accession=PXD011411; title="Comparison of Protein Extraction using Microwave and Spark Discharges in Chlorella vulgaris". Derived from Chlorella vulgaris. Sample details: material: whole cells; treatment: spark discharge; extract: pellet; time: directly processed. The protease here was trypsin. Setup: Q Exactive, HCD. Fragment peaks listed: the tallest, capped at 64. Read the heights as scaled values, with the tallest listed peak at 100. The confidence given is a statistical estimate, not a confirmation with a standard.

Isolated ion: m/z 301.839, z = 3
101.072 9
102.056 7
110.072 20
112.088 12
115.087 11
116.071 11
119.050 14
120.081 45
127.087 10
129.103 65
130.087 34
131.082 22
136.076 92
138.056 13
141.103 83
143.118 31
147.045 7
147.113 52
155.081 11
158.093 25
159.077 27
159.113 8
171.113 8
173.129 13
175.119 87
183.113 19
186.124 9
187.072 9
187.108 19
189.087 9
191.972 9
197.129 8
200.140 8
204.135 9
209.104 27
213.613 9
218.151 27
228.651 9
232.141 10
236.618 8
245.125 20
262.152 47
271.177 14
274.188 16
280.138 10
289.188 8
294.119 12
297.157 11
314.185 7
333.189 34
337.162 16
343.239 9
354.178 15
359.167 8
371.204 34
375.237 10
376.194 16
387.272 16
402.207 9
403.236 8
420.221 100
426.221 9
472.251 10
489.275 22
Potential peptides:
1. [Carbamidomethyl]-KQGISASR, 0.70
2. K[Carbamidomethyl]QGISASR, 0.05
These differ only in where the modification sits.
Measured neutral mass: 902.495 Da
Explained peaks, taking the likeliest candidate:
101.072	immonium Q
112.088	immonium R-NH3
158.093	y1-NH3
175.119	y1
186.124	b1
245.125	y2-NH3
262.152	y2
297.157	b2-NH3
314.185	b2
333.189	y3
354.178	b3-NH3
371.204	b3
402.207	y4-H2O
420.221	y4